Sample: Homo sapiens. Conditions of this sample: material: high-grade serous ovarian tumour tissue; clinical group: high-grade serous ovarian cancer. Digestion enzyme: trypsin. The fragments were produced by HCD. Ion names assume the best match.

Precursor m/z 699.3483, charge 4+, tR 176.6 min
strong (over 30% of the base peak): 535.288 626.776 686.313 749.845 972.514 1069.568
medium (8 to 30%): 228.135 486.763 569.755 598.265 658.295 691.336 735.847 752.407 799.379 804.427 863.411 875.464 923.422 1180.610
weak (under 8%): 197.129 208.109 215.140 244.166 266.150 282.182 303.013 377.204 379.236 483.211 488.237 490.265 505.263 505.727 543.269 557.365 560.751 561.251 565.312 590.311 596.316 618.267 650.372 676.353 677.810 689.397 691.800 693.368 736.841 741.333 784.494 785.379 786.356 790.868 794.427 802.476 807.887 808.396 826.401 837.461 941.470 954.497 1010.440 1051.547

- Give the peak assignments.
  228.135 = internal VQ, 266.150 = internal PPA, 282.182 = internal PAL, 377.204 = y_3, 379.236 = internal PPAL, 486.763 = y_8++, 488.237 = y_4-NH3, 505.263 = y_4, 505.727 = b_8++, 535.288 = y_9++, 543.269 = b_4, 560.751 = b_9-H2O++, 561.251 = b_9-H2O++ M+1, 565.312 = internal PPALW, 569.755 = b_9++, 590.311 = y_10-H2O++, 596.316 = internal PALWQ, 598.265 = b_10++, 618.267 = b_11-NH3++, 626.776 = b_11++, 658.295 = b_5, 691.336 = y_5, 691.800 = b_12-NH3++, 693.368 = internal PPALWQ, 741.333 = b_13-NH3++, 749.845 = b_13++, 786.356 = b_6, 790.868 = b_14-NH3++, 799.379 = b_14++, 804.427 = y_6, 863.411 = b_15++, 875.464 = y_7, 923.422 = b_7, 954.497 = y_8-H2O, 972.514 = y_8, 1010.440 = b_8, 1051.547 = y_9-H2O, 1069.568 = y_9, 1180.610 = y_10-NH3

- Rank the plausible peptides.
  RWAEDQHSQGGFVVQPPALWQTEK - confident, 99%

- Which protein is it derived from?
  L-amino-acid oxidase (IL4I1, Q96RQ9), residues 443 to 466.

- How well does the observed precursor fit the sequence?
  Referenced to the computed m/z of 699.3479, the error is +0.6 ppm.